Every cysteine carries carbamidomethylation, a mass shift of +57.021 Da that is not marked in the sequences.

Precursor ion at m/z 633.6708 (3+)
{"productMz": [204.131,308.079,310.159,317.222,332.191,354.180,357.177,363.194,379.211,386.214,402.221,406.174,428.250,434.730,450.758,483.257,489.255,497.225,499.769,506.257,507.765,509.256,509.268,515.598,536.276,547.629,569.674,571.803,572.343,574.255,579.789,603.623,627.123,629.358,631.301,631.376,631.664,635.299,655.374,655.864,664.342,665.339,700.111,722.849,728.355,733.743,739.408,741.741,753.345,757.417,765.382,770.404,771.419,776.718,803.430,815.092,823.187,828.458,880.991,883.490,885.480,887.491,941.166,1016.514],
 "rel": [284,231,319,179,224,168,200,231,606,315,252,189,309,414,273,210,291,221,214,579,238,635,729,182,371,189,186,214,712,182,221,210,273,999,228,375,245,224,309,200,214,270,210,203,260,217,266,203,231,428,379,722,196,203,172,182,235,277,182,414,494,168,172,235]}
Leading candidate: DLKLGENIMGAQGPTGLGK
Estimated confidence: high
Other candidates: none in contention
Mods: none | Elemental formula: C81H139N23O27S | Mass error: -1.4 ppm | Bond coverage: 9 of 18 | Source protein: Photosystem II CP43 reaction center protein (psbC, D9IXI8) | Precursor neutral mass: 1897.991 Da
Ions assigned: 204.131 y2+, 317.222 y3+, 572.343 y6+, 629.358 y7+, 757.417 y8+, 379.211 y8++, 828.458 y9+, 885.480 y10+, 1016.514 y11+, 770.404 b7+, 883.490 b8+, 507.765 b9++, 536.276 b10++, 571.803 b11++, 664.342 b13++, 739.408 y8-H2O+, 434.730 y10-NH3++, 357.177 internal-ENI, 428.250 internal-KLGE

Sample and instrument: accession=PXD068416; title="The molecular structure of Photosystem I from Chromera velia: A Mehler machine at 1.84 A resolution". This one is from Chromera velia. Recorded for this sample: extract: in-gel tryptic digest. Protein cleavage by trypsin. Mass spectrometer: timsTOF SCP.